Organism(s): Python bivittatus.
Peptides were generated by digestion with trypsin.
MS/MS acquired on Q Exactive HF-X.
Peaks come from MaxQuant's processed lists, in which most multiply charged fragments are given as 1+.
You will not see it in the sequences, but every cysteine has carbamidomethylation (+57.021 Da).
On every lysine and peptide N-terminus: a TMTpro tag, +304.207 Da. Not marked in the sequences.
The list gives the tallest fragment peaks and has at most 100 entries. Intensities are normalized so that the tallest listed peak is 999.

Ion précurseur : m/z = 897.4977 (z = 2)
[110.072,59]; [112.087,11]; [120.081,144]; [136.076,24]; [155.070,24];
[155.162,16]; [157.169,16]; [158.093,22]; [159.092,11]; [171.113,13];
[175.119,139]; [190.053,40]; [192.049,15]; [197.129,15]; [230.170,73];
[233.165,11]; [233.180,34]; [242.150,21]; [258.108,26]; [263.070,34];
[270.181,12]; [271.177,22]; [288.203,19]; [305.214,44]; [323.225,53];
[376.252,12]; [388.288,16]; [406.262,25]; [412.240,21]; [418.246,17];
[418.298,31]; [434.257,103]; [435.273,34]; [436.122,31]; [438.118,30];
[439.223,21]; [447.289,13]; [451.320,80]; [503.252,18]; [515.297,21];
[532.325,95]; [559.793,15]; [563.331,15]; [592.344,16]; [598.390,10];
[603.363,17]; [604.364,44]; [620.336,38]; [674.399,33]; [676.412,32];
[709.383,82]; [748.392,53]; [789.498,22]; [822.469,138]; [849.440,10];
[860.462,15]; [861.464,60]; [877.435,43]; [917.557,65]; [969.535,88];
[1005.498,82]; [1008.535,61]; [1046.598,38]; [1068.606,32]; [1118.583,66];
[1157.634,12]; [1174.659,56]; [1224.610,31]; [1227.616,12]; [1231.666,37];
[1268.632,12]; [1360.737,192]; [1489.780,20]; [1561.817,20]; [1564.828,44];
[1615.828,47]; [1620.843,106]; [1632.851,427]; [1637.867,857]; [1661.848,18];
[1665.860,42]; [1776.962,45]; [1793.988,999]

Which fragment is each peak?
y1 175.119, y2 288.203, y3 435.273, y4 563.331, y5 676.412, y6 789.498, y7 917.557, y8 1046.598, y9 1174.659, y10 1360.737, b1 434.257, b2 620.336, b3 748.392, b4 877.435, b5 1005.498, b6 1118.583, b7 1231.666, y1-NH3 158.093, y2-NH3 271.177, y3-NH3 418.246, y9-NH3 1157.634, a1 406.262, a2 592.344, a4 849.440, precursor 1793.988, imm. R-NH3 112.087, imm. F 120.081, imm. W 159.092, intact tag 305.214

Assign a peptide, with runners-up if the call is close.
{"EWQEQLLQFLR": "99%"}

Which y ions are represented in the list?
y1, y2, y3, y4, y5, y6, y7, y8, y9 and y10.

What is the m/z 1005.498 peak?
Ion: b5. m/z: 1005.498. Corresponds to the first 5 residues (EWQEQ), charge 1+.

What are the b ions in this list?
b1, b2, b3, b4, b5, b6 and b7.

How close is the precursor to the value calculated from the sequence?
Since the calculated m/z is 897.4971, the error works out to +0.7 ppm.